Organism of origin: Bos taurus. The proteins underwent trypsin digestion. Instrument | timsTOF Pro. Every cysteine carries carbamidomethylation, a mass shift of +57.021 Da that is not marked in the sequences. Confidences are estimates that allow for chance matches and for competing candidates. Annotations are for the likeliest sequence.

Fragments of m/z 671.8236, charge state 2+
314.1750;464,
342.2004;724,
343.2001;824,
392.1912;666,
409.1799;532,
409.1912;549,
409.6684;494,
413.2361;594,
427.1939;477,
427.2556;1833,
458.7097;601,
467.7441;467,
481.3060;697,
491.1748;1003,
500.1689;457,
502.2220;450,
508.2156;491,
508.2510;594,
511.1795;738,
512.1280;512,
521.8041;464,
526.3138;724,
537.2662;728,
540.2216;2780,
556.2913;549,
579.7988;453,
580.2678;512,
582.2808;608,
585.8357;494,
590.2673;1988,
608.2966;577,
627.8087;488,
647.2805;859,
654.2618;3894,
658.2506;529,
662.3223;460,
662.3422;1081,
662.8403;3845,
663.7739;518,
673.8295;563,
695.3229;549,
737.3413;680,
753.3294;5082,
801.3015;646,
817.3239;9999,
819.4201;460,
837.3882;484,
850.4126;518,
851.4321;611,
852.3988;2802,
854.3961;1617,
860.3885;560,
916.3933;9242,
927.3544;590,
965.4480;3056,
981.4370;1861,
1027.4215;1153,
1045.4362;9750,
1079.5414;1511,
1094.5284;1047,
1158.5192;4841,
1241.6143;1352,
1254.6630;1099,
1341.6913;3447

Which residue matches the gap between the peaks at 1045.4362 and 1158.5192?
Gap 113.0830: leucine or isoleucine (L/I), residue mass 113.0841.

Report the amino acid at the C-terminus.
Residue: arginine (R).

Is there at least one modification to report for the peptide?
Yes, this peptide carries oxidation on M9.

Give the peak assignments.
409.1912	y3 +M[Oxidation]SR
540.2216	y4 +M
654.2618	y5 +N
817.3239	y6 +Y
916.3933	y7 +V
458.7097	y7(2+)
1045.4362	y8 +E
1158.5192	y9 +L
427.2556	b4
526.3138	b5 +V
590.2673	y5-64
753.3294	y6-64
852.3988	y7-64
981.4370	y8-64
1027.4215	y8-18
342.2004	internal LEV
508.2156	internal VYNM

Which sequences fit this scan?
ALLEVYNMM[Oxidation]SR
Conf.: 0.90
Lower-ranked matches: ALLEVYNM[Oxidation]MSR, 0.10
The site of the modification is ambiguous.
Probably mixed in: DM[Oxidation]IDLEANFEK [z=2] - b4 491.1748, y4 537.2662, y5 608.2966, y6 737.3413, y8 965.4480